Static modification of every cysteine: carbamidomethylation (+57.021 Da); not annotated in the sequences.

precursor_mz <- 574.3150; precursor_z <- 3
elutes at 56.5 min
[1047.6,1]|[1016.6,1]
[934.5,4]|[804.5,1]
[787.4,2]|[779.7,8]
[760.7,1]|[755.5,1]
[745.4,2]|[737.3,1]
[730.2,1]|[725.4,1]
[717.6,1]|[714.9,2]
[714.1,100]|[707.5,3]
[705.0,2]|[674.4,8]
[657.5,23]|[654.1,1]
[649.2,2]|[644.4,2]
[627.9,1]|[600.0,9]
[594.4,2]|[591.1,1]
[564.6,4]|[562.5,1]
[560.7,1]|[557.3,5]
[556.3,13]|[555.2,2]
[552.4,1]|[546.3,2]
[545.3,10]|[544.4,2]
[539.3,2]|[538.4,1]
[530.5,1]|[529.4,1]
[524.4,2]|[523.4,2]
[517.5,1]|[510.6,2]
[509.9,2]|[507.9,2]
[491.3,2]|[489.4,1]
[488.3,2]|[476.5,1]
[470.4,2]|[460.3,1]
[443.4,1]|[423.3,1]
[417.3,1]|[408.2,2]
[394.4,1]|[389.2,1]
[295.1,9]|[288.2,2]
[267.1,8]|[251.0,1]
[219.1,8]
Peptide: YMLDALKVLEGAEIR, 99%
Precursor error: +0.1 ppm
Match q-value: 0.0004
Protein match: Beta sliding clamp (dnaN, P05649)
Organism: Bacillus subtilis
Measured neutral mass: 1719.923 Da
Order not shown by the fragments: K7-V8, A12-E13, I14-R15
Peak annotations: a2 (267.1), y2 (288.2), b2 (295.1), y4 (488.3), y9^2+ (507.9), y5 (545.3), y5 iso1 (546.3), y10-NH3^2+ (556.3), y10^2+ (564.6), y11^2+ (600.0), y12^2+ (657.5), y6 (674.4), b6 (707.5), y13^2+ (714.1), y14^2+ (779.7), y7 (787.4), b8 (934.5)

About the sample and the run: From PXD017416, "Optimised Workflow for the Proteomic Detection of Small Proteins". Taxon: Bacillus subtilis subsp. subtilis str. 168. Sample conditions: strain: 168 trp+; material: cells (intracellular proteins); extract: Arg-C digest; method: LTQ Orbitrap Elite, CID. Note that fragmentation was by CID. Low-resolution MS/MS; allow 0.5 m/z on fragment masses.